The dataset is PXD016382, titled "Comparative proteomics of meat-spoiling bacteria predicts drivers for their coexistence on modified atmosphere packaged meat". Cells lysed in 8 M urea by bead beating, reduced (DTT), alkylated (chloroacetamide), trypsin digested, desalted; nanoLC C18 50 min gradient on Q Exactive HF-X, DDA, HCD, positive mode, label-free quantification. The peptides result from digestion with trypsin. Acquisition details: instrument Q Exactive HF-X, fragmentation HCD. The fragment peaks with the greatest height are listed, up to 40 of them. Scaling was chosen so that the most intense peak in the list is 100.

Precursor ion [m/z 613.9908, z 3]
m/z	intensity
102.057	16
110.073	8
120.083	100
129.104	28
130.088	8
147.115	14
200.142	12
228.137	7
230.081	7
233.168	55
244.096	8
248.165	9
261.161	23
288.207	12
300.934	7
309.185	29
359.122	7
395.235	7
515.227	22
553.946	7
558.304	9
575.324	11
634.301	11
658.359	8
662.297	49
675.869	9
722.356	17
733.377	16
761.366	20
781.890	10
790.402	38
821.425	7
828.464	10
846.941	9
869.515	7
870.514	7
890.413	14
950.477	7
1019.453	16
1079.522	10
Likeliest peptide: FLNDELDKAHVYFTK (99%)
Modifications: none
Error: +16.4 ppm
Cleavages seen: 8 of 14
Taxon: Carnobacterium maltaromaticum
Observed mass: 1838.951 Da
Stretches of unproven order: E5-V11
Fragment ions: 120.083: imm. F; 233.168: a2; 790.402: y13^2; 129.104: y1-H2O; 261.161: b2; 733.377: y12^2; 102.057: imm. E; 147.115: y1; 200.142: int. KA; 781.890: y13-NH3^2; 248.165: y2; 846.941: y14^2; 675.869: y11^2; 558.304: y4; 130.088: y1-NH3; 110.073: imm. H; 359.122: int. NDE; 230.081: int. ND; 228.137: int. LN; 395.235: y3